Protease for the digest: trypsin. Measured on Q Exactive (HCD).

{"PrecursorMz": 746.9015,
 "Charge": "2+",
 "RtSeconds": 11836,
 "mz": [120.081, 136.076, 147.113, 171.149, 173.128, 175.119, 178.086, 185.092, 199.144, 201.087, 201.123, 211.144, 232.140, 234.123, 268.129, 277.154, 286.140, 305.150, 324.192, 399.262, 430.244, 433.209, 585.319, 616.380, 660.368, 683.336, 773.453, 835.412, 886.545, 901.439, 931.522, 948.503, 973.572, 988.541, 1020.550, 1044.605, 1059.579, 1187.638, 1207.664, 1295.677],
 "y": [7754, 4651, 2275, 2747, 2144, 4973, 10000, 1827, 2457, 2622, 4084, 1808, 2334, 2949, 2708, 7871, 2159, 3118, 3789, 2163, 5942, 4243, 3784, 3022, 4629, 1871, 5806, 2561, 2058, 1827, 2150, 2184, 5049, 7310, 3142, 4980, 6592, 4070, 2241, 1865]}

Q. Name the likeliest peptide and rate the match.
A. PSTYASIIGTIVDR (firm)

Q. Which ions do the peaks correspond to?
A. y1 175.12, y6 660.37, y7 773.45, y9 973.57, y10 1044.61, y11 1207.66, b2 185.09, b3 286.14, b3-18 268.13, Imm-Y 136.08

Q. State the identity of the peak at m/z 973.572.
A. m/z 973.572 is labelled y9, which refers to the last 9 residues (SIIGTIVDR), charge 1+.